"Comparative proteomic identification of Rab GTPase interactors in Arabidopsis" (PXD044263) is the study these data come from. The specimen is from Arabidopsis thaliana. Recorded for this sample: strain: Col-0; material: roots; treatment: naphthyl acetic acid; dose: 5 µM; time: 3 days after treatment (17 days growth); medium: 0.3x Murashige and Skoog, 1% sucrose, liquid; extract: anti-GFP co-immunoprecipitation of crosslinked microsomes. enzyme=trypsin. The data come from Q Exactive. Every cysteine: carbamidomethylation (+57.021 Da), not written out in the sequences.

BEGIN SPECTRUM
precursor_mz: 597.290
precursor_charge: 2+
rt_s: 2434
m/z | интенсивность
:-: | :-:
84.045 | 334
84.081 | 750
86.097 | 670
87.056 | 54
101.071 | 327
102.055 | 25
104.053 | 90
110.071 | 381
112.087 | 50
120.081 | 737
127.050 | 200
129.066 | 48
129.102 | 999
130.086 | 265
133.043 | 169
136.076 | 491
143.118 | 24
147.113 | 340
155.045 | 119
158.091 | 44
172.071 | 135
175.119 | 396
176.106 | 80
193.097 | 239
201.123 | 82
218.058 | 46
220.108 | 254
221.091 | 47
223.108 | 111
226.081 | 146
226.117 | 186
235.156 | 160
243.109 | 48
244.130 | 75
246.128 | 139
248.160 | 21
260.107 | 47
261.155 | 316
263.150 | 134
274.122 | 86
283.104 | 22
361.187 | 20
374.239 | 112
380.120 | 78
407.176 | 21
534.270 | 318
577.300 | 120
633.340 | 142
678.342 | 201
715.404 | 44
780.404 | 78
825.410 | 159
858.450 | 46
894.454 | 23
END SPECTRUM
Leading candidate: GNQNFVCLNK
Conf.: 99%
PTMs: only the fixed ones
Calculated mass: 1192.5659 Da
Share of listed intensity explained: 59%
Cleavages seen: 8 of 9
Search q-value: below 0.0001
Precursor neutral mass: 1192.565 Da
Stretches of unproven order: G1-N2
Fragment annotation: y1-H2O 129.102 | K-NH3 immonium 84.081 | F immonium 120.081 | L/I immonium 86.097 | y1 147.113 | Q-NH3 immonium 84.045 | Q immonium 101.071 | y4 534.270 | y2 261.155 | y1-NH3 130.086 | C(cam) immonium 133.043 | y5 633.340 | b2 172.071 | b2-NH3 155.045 | y3 374.239 | y6 780.404 | y2-NH3 244.130 | N immonium 87.056 | y7 894.454 | b3-NH3 283.104 | int(FVC) 407.176 | int(NFV) 361.187